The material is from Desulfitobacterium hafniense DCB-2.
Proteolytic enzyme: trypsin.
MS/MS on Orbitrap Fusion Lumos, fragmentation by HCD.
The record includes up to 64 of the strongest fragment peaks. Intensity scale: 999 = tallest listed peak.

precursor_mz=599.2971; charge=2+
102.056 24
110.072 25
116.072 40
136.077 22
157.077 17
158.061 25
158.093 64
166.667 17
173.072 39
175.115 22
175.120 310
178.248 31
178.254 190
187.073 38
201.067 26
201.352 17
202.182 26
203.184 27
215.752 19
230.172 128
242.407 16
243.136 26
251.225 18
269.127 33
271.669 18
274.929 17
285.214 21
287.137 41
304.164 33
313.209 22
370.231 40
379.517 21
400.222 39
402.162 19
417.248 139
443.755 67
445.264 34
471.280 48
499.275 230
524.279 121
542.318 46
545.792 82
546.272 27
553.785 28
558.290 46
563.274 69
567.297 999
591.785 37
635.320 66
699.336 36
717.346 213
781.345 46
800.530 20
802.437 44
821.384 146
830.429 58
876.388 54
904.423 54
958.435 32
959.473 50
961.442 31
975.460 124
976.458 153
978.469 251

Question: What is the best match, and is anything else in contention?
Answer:
1. (+229.16)-M(+15.99)GEW(+31.99)IER, strong, 90%

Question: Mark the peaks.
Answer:
p-CH4SO++: 567.297
y1: 175.120
b3-CH4SO: 499.275
b4-CH4SO: 717.346
y6: 821.384
y3: 417.248
intact tag: 230.172
b3: 563.274
y4: 635.320
y1-NH3: 158.093
b5-CH4SO: 830.429
b6-CH4SO: 959.473
b4: 781.345
y2-NH3: 287.137
b2-CH4SO: 370.231
y3-NH3: 400.222
y2: 304.164
E immonium: 102.056